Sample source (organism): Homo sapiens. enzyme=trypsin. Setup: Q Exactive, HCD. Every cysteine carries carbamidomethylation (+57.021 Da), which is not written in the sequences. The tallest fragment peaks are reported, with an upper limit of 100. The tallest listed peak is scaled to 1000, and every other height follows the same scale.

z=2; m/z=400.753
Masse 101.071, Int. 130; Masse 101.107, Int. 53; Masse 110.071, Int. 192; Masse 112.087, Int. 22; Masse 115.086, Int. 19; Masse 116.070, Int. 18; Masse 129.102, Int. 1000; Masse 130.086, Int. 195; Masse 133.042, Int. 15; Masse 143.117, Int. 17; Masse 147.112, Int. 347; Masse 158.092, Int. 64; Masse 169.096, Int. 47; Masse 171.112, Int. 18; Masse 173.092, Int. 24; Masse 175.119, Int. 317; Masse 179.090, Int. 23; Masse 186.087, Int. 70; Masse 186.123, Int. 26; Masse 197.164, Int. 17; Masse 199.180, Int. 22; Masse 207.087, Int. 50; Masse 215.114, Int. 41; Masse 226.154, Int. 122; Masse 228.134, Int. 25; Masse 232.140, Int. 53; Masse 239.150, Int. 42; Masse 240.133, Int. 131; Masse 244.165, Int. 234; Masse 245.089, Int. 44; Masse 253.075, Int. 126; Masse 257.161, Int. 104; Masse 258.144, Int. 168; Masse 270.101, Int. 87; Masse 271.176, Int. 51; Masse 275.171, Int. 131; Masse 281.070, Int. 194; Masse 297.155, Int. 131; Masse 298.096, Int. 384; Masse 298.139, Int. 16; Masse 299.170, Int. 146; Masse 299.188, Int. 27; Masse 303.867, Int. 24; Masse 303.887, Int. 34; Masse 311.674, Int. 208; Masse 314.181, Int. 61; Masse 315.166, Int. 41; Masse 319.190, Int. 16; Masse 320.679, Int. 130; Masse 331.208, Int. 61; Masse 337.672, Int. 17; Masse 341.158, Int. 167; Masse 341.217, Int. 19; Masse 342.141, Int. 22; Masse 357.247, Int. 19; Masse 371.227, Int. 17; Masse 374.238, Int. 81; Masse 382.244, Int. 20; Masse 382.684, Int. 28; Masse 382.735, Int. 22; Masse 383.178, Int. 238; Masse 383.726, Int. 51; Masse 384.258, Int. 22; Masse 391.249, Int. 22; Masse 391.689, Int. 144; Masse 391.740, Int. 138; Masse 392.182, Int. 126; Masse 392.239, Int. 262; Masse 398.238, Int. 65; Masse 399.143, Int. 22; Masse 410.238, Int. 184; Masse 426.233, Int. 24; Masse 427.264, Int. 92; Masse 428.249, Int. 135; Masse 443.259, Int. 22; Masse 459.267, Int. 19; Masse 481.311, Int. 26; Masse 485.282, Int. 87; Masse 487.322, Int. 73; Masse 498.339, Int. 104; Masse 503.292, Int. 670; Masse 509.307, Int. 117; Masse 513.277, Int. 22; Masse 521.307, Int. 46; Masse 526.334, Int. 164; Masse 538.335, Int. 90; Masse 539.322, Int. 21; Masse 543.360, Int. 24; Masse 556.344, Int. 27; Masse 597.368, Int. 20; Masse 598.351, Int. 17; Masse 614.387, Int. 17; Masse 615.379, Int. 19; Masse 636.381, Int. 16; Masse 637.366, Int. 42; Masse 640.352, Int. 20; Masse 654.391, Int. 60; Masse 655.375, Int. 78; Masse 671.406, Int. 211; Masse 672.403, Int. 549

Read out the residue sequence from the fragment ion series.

Neutral mass 799.491 Da (precursor m/z 400.753, 2+).

Start at 19.018 (water plus a proton) and follow the y series from the C-terminus:
y1 147.112: +128.094 = K
y2 275.171: +128.059 = Q
y3 374.238: +99.067 = V
y4 487.322: +113.084 = L/I
y5 615.379: +128.057 = Q
y6 672.403: +57.024 = G
MH+ - last y ion: 128.10 = K

b-ion ladder, read starting at the N-terminus, from a single proton (1.007):
b2 186.123: +185.116 = perhaps G + K (order unknown)
b3 314.181: +128.058 = Q
b4 427.264: +113.083 = L/I
b5 526.334: +99.070 = V
b6 654.391: +128.057 = Q
Whole peptide (MH+, less water) minus the last b ion: 128.10 = K

The peptide assignment is KGQLVQK, for which the calculated mass is 799.492 Da. The steps do not tell L from I, so the letters chosen there are not shown by the ladders.

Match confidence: 99%
Peak assignments:
m/z 101.071: imm(Q)
m/z 101.107: a(1)
m/z 129.102: y(1)-H2O
m/z 130.086: y(1)-NH3
m/z 147.112: y(1)
m/z 169.096: b(2)-NH3
m/z 186.123: b(2)
m/z 244.165: y(4)++
m/z 257.161: y(2)-H2O
m/z 258.144: y(2)-NH3
m/z 275.171: y(2)
m/z 297.155: b(3)-NH3
m/z 299.170: int GQL
m/z 314.181: b(3)
m/z 319.190: b(6)-NH3++
m/z 341.217: int QLV
m/z 374.238: y(3)
m/z 392.239: parent-NH3++
m/z 398.238: int GQLV
m/z 410.238: b(4)-NH3
m/z 427.264: b(4)
m/z 487.322: y(4)
m/z 498.339: a(5)
m/z 509.307: b(5)-NH3
m/z 526.334: b(5)
m/z 598.351: y(5)-NH3
m/z 615.379: y(5)
m/z 636.381: b(6)-H2O
m/z 637.366: b(6)-NH3
m/z 654.391: b(6)
m/z 655.375: y(6)-NH3
m/z 672.403: y(6)